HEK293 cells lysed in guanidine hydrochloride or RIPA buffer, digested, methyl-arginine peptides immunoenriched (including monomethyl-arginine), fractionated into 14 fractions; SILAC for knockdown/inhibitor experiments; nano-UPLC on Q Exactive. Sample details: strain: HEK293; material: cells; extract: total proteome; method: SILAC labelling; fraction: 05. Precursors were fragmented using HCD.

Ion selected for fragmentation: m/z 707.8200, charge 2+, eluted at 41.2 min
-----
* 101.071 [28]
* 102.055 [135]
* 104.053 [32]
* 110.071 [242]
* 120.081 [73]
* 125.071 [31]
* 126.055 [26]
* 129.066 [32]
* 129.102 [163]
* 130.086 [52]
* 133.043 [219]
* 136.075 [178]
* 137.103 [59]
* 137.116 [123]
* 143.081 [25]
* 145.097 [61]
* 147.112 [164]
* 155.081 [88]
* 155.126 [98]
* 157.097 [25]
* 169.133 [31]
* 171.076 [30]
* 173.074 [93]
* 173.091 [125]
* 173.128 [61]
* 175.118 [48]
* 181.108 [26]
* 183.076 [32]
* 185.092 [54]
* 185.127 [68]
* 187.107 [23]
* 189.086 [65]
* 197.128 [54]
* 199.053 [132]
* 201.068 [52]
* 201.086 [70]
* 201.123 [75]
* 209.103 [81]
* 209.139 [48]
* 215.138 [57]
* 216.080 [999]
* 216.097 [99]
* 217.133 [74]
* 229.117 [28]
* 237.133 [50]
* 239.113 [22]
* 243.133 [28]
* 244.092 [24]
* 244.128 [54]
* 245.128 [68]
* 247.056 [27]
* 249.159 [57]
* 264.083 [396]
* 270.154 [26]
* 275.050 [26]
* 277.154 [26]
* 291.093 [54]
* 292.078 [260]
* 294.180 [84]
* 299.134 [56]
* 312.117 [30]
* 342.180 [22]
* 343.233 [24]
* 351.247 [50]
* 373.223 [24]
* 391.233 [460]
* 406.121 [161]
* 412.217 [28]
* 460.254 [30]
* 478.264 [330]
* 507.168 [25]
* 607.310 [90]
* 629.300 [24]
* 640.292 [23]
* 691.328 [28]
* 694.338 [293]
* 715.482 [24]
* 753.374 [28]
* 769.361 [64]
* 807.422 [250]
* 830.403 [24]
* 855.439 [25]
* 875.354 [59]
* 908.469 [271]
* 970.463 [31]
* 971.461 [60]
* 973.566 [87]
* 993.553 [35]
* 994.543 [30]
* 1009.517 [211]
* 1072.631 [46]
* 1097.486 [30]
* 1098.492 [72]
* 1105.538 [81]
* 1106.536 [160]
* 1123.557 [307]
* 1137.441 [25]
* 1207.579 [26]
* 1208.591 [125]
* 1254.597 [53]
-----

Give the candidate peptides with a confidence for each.
C(+57.02)MNTTLSESPFK
Confidence: very strong, 99%

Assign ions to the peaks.
imm. E = 102.055; imm. M = 104.053; imm. F = 120.081; y1-H2O = 129.102; y1-NH3 = 130.086; a1 = 133.043; y1 = 147.112; int SP-CO = 157.097; int LS-CO = 173.128; int SP = 185.092; int TL-H2O = 197.128; int LS = 201.123; int TL = 215.138; int NT = 216.097; int PF-CO = 217.133; int PF = 245.128; a2 = 264.083; y2-NH3 = 277.154; b2 = 292.078; y2 = 294.180; y3-H2O = 373.223; y3 = 391.233; b3 = 406.121; y4-H2O = 460.254; y4 = 478.264; b4 = 507.168; y5 = 607.310; y6 = 694.338; y7 = 807.422; y8 = 908.469; y9 = 1009.517; y10-NH3 = 1106.536; y10 = 1123.557; y11 = 1254.597

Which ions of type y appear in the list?
y1, y2, y3, y4, y5, y6, y7, y8, y9, y10 and y11.

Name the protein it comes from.
Inorganic pyrophosphatase (PPA1, Q15181), residues 242 to 253.

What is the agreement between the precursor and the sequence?
The mass error is -1.0 ppm, as the calculated m/z is 707.8207.

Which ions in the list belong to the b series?
b2, b3 and b4.